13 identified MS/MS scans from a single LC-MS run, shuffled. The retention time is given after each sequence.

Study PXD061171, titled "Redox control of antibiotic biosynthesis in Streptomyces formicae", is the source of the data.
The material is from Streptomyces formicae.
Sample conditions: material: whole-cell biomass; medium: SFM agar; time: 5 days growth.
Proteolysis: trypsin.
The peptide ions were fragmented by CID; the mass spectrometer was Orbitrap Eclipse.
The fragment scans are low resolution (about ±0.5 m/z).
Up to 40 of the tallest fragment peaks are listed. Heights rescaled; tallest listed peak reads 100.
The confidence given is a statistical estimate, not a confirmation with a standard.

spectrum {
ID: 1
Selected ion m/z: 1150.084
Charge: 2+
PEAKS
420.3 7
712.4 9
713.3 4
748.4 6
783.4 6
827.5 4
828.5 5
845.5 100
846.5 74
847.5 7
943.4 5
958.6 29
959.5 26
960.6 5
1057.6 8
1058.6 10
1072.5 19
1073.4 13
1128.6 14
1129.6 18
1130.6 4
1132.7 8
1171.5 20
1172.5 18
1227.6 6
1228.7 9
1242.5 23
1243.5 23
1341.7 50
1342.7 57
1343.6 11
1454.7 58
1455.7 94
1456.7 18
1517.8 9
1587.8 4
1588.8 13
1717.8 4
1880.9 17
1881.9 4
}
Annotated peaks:
420.3 → b1
712.4 → b3
713.3 → b3 isotope
748.4 → y6
783.4 → b4
827.5 → y7-H2O
828.5 → y7-NH3
845.5 → y7
943.4 → b5
958.6 → y8
1057.6 → y9
1072.5 → b6
1073.4 → b6 isotope
1128.6 → y10
1171.5 → b7
1172.5 → b7 isotope
1227.6 → y11
1242.5 → b8
1341.7 → b9
1454.7 → b10
1587.8 → y14
Sequence: (tmtpro)-DYEAC(cam)EVAVLPPFTDLR
Chance of being right: 99%
RT (min): 93.6

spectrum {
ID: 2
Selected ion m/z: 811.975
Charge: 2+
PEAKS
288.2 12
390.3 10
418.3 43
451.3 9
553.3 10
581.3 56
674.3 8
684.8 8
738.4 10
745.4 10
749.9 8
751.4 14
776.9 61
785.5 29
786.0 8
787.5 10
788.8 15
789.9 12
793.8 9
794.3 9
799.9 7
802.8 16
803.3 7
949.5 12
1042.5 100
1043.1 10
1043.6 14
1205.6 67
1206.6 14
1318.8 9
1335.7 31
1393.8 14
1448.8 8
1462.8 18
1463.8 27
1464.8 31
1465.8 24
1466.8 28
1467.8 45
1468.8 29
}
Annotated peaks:
288.2 → y2
390.3 → a1
418.3 → b1
553.3 → a2
581.3 → b2
674.3 → y6
787.5 → y7
802.8 → precursor-H2O++
949.5 → b6
1042.5 → y10
1205.6 → y11
1335.7 → b10
1448.8 → b11
Sequence: (tmtpro)-LYPGTIGTVELR
Chance of being right: 99%
RT (min): 79.2

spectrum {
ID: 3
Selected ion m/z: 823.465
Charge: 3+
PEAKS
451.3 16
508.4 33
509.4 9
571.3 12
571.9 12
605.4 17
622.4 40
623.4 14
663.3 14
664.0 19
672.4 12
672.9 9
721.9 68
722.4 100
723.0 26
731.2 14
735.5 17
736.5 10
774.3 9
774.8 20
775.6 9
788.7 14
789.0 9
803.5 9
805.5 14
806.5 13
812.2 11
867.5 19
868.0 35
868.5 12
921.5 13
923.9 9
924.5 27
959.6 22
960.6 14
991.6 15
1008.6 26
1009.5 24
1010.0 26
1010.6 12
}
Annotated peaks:
451.3 → y1
508.4 → y2
509.4 → y2 isotope
571.3 → b10-H2O++
622.4 → y3
623.4 → y3 isotope
672.4 → b12-H2O++
721.9 → b13-H2O++
731.2 → b13++
735.5 → y4
736.5 → y4 isotope
803.5 → b6
806.5 → y5
868.0 → b16++
921.5 → y6
923.9 → b17++
959.6 → b8
960.6 → b8 isotope
991.6 → y7-NH3
1008.6 → y7
Sequence: (tmtpro)-DVAAAAGVSITTVSDALNGK(tmtpro)
Chance of being right: 99%
RT (min): 93.2

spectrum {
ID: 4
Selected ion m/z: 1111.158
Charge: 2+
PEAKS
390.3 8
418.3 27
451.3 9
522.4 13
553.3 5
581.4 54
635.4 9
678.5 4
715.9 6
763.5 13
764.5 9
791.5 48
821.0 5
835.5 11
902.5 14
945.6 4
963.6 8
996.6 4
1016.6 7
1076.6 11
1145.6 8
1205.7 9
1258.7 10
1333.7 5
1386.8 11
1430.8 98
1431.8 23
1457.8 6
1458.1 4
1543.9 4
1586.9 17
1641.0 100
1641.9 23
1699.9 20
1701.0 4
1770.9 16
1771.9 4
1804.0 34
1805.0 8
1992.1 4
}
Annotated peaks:
390.3 → a1
418.3 → b1
451.3 → y1
522.4 → y2
553.3 → a2
581.4 → b2
635.4 → y3
678.5 → b3
715.9 → y11++
763.5 → a4
764.5 → y4
791.5 → b4
821.0 → y13++
835.5 → y5
902.5 → y14++
963.6 → y6
1016.6 → b7
1076.6 → y7
1145.6 → b8
1205.7 → y8
1258.7 → b9
1333.7 → y10
1386.8 → b10
1430.8 → y11
1431.8 → y11 isotope
1457.8 → b11
1543.9 → y12
1586.9 → b12
1641.0 → y13
1641.9 → y13 isotope
1699.9 → b13
1701.0 → b13 isotope
1770.9 → b14
1771.9 → b14 isotope
1804.0 → y14
1805.0 → y14 isotope
Sequence: (tmtpro)-LYPLPGAELQAEIAK(tmtpro)
Chance of being right: 99%
RT (min): 91.6

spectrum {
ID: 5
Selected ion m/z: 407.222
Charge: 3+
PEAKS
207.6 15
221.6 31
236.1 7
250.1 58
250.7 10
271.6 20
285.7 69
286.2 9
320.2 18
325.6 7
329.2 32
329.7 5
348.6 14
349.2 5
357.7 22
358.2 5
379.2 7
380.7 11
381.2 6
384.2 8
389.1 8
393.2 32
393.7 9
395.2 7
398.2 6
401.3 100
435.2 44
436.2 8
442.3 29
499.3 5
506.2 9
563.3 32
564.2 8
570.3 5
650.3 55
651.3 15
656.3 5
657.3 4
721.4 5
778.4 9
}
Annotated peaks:
221.6 → b1++
250.1 → b2++
285.7 → b3++
320.2 → y2-H2O or b4-H2O++
325.6 → y6++
329.2 → b4++
348.6 → b5-H2O++
357.7 → b5++
380.7 → y8-H2O++
384.2 → b6-H2O++
393.2 → b6++
401.3 → precursor-H2O+++
435.2 → y3
436.2 → y3 isotope
442.3 → b1
499.3 → b2
506.2 → y4
563.3 → y5
564.2 → y5 isotope
570.3 → b3
650.3 → y6
651.3 → y6 isotope
721.4 → y7
778.4 → y8
Sequence: (tmtpro)-HGASGAPYR
Chance of being right: 99%
RT (min): 28.7

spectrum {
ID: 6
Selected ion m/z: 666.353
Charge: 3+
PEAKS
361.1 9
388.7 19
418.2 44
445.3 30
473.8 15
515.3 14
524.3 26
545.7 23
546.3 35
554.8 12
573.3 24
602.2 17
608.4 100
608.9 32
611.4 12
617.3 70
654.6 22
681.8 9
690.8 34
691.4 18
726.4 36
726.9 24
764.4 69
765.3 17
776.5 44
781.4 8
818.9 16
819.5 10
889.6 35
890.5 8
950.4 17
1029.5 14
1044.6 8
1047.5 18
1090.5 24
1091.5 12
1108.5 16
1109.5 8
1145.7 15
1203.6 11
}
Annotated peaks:
361.1 → y3
388.7 → b4++
418.2 → y4
445.3 → b5++
473.8 → b6++
515.3 → b7-H2O++
524.3 → b7++
546.3 → y5
554.8 → y10++
608.4 → b8-H2O++
611.4 → y11++
617.3 → y6
690.8 → b9++
726.4 → b10++
764.4 → y7
765.3 → y7 isotope
776.5 → b4
781.4 → b11-H2O++
818.9 → b12++
889.6 → b5
890.5 → b5 isotope
950.4 → y8
1047.5 → b7
1090.5 → y10-H2O
1091.5 → y10-H2O isotope
1108.5 → y10
1109.5 → y10 isotope
1203.6 → y11-H2O
Sequence: (tmtpro)-TEQIIGTWFAQGGER
Chance of being right: 99%
RT (min): 87.2

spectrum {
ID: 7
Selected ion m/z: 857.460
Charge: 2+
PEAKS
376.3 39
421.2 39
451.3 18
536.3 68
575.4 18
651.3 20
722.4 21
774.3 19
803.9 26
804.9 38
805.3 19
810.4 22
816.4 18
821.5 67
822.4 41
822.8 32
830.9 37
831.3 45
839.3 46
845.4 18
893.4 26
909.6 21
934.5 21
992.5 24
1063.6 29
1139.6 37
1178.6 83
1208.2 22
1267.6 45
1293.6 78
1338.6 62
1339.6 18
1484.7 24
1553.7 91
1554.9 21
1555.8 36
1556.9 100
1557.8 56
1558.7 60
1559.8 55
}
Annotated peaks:
376.3 → b1
421.2 → y3
536.3 → y4
575.4 → b4
651.3 → y5
722.4 → b5
821.5 → b6
822.4 → b6 isotope
893.4 → y7
934.5 → b7
992.5 → y8
1063.6 → b8
1139.6 → y9
1178.6 → b9
1267.6 → y11
1293.6 → b10
1338.6 → y12
1339.6 → y12 isotope
Sequence: (tmtpro)-AAGAFVIEDDFVR
Chance of being right: 99%
RT (min): 86.1

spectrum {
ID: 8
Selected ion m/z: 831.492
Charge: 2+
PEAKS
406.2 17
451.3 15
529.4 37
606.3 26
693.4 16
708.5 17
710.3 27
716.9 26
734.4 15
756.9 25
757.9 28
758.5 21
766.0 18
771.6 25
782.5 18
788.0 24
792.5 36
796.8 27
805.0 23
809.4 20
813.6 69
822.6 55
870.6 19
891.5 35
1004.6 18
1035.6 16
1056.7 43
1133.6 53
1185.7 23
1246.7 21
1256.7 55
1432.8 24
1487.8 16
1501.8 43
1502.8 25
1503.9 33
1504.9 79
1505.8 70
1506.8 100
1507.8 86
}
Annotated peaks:
406.2 → b1
529.4 → y4
606.3 → b3
693.4 → b4
771.6 → y6
792.5 → b5
822.6 → precursor-H2O++
870.6 → y7
891.5 → b6
1004.6 → b7
1056.7 → y9
1133.6 → b8
1185.7 → y10
1246.7 → b9
1256.7 → y11
1487.8 → b11
Sequence: (tmtpro)-TAESVVLEILQR
Chance of being right: 99%
RT (min): 99.5

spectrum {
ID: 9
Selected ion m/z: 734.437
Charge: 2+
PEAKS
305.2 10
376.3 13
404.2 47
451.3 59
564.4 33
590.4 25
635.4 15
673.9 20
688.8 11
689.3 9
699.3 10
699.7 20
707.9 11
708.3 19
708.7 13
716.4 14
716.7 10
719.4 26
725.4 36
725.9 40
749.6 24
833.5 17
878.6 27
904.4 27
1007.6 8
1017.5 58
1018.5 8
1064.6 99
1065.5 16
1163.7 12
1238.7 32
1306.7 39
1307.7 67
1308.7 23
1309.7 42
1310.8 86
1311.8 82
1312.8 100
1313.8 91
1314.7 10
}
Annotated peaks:
376.3 → a1
404.2 → b1
451.3 → y1
564.4 → y2
590.4 → b3
635.4 → y3
719.4 → b4
725.9 → precursor-H2O++
749.6 → y4
833.5 → b5
878.6 → y5
904.4 → b6
1007.6 → y6
1017.5 → b7
1018.5 → b7 isotope
1064.6 → y7
1065.5 → y7 isotope
Sequence: (tmtpro)-VGEENALK(tmtpro)
Chance of being right: 99%
RT (min): 56.6

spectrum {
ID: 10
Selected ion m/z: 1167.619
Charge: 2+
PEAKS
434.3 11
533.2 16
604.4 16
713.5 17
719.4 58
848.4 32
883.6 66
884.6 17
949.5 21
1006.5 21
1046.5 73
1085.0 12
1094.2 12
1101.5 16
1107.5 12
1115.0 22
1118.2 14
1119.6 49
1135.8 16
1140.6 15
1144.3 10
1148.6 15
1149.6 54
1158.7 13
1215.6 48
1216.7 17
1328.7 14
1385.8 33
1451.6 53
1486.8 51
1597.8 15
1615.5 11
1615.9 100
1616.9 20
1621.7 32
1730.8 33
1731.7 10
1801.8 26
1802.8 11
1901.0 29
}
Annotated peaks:
434.3 → b1
533.2 → b2
604.4 → b3
713.5 → y7
719.4 → b4
848.4 → b5
883.6 → y9
884.6 → y9 isotope
949.5 → b6
1006.5 → b7
1101.5 → b8-H2O
1119.6 → b8
1140.6 → y11-H2O
1148.6 → a9
1215.6 → y12
1216.7 → y12 isotope
1328.7 → y13
1385.8 → y14
1451.6 → b11
1486.8 → y15
1597.8 → y16-H2O
1615.9 → y16
1616.9 → y16 isotope
1621.7 → b13
1730.8 → y17
1731.7 → y17 isotope
1801.8 → y18
1802.8 → y18 isotope
1901.0 → y19
Sequence: (tmtpro)-EVADETGLGC(cam)DAVALAAVLR
Chance of being right: 99%
RT (min): 97.2

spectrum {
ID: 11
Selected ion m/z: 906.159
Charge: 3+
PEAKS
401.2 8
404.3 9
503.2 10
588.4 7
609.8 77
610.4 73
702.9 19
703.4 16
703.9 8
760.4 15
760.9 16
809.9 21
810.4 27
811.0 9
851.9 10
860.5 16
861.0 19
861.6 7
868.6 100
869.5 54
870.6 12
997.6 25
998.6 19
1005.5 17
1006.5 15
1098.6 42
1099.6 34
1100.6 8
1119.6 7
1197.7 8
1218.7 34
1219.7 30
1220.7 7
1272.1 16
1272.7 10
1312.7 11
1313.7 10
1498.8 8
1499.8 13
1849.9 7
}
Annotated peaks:
401.2 → y3
404.3 → b1
503.2 → b7++
588.4 → b3
609.8 → b9++
702.9 → b10++
760.4 → b11++
810.4 → b12++
851.9 → b13-H2O++ or b13-NH3++
860.5 → b13++
868.6 → y7
869.5 → y7 isotope
997.6 → y8
998.6 → y8 isotope
1005.5 → b7
1098.6 → y9
1099.6 → y9 isotope
1119.6 → b8
1197.7 → y10
1218.7 → b9
1219.7 → b9 isotope
1272.1 → b20++
1312.7 → y11
1313.7 → y11 isotope
1498.8 → y12
Sequence: (tmtpro)-VLAGM(ox)NVNVWDVTEPIQELIR
Chance of being right: 99%
RT (min): 105.8

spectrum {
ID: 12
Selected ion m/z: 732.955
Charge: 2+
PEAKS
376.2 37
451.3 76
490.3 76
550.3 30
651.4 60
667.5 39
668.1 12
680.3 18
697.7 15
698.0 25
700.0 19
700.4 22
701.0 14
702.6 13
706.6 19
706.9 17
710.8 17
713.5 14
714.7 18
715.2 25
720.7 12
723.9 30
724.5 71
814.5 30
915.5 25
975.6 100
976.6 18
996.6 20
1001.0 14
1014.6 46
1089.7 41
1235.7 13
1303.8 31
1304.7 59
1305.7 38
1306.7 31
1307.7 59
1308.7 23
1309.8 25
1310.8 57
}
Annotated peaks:
376.2 → b1
451.3 → y1
490.3 → b2
550.3 → y2
651.4 → y3
723.9 → precursor-H2O++
814.5 → b5
915.5 → b6
975.6 → y6
976.6 → y6 isotope
996.6 → b7-H2O
1014.6 → b7
1089.7 → y7
Sequence: (tmtpro)-ANPNITVK(tmtpro)
Chance of being right: 99%
RT (min): 56.3

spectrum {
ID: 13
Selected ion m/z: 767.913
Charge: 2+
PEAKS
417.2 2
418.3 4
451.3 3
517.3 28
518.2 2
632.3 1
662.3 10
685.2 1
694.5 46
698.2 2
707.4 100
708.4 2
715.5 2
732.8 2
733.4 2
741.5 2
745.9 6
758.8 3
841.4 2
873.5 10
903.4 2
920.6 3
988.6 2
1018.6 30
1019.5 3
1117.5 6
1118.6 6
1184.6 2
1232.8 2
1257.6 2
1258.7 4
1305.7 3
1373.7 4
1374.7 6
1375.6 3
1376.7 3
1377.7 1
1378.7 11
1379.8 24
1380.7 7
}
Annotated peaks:
418.3 → b1
517.3 → y4
518.2 → y4 isotope
662.3 → b3
873.5 → y8
1018.6 → b7
1019.5 → b7 isotope
1117.5 → y10
Sequence: (tmtpro)-IEDAAVDWGVR
Chance of being right: 99%
RT (min): 76.9